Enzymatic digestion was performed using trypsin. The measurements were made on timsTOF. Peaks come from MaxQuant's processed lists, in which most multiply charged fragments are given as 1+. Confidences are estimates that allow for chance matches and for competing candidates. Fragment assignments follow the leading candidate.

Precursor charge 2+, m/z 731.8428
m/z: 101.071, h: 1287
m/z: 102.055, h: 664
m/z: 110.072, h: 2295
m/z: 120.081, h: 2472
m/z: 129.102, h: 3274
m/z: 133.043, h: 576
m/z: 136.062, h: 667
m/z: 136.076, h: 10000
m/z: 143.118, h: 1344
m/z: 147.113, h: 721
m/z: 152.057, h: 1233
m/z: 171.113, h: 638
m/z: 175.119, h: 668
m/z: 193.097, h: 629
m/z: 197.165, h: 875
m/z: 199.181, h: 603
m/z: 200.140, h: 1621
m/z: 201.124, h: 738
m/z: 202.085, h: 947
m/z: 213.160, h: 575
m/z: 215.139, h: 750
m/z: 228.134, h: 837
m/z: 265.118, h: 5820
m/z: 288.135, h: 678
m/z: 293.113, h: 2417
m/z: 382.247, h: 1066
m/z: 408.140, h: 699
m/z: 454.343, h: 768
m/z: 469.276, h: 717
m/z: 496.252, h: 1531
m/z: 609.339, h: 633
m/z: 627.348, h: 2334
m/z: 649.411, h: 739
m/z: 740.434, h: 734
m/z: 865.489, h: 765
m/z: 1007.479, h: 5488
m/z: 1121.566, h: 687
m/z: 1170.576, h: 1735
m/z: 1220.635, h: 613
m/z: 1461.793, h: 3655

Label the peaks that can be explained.
382.25 -> y3 +HLL; 469.28 -> y4 +S; 627.35 -> y6 +GT; 740.43 -> y7 +L; 1170.58 -> y11; 293.11 -> b2 +YE; 408.14 -> b3 +D; 609.34 -> y6-H2O; 265.12 -> a2; 143.12 -> LG-CO internal; 171.11 -> LG internal; 200.14 -> NL-CO internal; 228.13 -> NL internal; 102.06 -> E immonium; 110.07 -> H immonium; 136.08 -> Y immonium

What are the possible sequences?
YEDSNNLGTSHLL
Chance of being right: 0.99

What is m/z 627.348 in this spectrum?
m/z 627.348: y6, the last 6 residues (GTSHLL), charge 1+.

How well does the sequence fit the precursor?
Theoretical m/z = 731.8441, thus error = -1.7 ppm.

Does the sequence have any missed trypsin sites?
None.